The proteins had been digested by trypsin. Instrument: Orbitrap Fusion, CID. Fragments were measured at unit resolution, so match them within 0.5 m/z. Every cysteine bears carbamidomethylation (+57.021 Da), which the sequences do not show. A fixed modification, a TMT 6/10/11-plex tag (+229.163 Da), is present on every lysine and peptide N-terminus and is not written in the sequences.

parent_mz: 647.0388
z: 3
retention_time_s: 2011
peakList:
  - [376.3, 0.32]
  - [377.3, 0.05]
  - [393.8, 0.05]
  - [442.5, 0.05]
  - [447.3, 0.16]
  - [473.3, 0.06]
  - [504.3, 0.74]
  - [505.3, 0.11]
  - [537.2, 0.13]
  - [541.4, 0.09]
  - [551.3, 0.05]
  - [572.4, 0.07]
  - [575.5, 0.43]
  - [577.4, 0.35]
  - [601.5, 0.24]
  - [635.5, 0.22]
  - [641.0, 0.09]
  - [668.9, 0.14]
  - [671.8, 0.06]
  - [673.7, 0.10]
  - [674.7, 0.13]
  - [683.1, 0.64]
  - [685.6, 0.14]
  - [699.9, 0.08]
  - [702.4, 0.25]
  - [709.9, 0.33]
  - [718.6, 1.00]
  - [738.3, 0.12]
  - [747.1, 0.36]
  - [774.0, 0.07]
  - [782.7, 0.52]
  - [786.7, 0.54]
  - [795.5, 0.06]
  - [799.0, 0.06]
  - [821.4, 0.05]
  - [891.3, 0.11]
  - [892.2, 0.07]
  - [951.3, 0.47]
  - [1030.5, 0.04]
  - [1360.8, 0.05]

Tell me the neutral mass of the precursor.
In daltons, 1938.095, from (m/z − 1.00728) × 3.

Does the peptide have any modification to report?
The answer is no.

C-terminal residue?
Lysine [K].

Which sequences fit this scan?
#1 ITQLTPFNGYAGAK (99%)

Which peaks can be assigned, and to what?
y1 at 376.3 | y1 iso1 at 377.3 | b5^2+ at 393.8 | b6^2+ at 442.5 | y2 at 447.3 | y3 at 504.3 | y3 iso1 at 505.3 | b3 at 572.4 | y4 at 575.5 | y9^2+ at 577.4 | b9^2+ at 601.5 | parent-H2O^3+ at 641.0 | b10^2+ at 683.1 | b4 at 685.6 | b11^2+ at 718.6 | y5 or b12-H2O^2+ at 738.3 | b12^2+ at 747.1 | b13^2+ at 782.7 | b5 at 786.7 | y6 at 795.5 | y13^2+ at 799.0 | b7 at 1030.5